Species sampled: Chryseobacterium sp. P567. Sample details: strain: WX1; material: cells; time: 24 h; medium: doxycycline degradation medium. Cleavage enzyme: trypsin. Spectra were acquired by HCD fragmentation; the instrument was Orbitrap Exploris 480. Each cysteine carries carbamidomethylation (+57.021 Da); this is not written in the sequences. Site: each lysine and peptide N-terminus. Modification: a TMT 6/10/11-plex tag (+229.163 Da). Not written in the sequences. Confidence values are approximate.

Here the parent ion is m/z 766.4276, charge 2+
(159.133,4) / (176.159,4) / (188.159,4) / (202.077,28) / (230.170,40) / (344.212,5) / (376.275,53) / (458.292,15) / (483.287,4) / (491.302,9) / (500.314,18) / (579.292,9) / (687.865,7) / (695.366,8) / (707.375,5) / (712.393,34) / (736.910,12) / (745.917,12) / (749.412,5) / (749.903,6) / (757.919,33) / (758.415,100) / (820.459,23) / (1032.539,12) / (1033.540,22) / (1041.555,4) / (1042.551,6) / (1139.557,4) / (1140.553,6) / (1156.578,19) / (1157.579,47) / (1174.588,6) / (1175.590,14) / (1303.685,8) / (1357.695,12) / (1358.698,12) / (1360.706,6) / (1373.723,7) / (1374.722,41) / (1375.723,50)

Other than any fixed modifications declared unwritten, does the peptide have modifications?
None to report.

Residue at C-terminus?
Lysine, i.e. K.

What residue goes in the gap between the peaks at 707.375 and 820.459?
The match is leucine or isoleucine (L/I): gap 113.084, residue mass 113.084.

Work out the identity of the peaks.
376.275 y1 | 491.302 y2 | 707.375 y4 | 820.459 y5 | 1032.539 y7 | 344.212 b1 | 500.314 b2 | 712.393 b4 | 1041.555 b7 | 1156.578 b8 | 483.287 b2-NH3 | 695.366 b4-NH3 | 1139.557 b8-NH3 | 757.919 parent-NH3++ | 230.170 tag ion

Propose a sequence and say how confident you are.
1) NRPDLSEDK - 0.99

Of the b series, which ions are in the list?
b1, b2, b4, b7 and b8.

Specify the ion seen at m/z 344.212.
The annotation at m/z 344.212 is b1, which stands for the first residue (N), charge 1+.

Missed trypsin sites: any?
Missed sites: 0.

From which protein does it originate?
PorT family protein (EU348_10865, A0A411DMR1, Chryseobacterium indologenes), residues 175 to 183.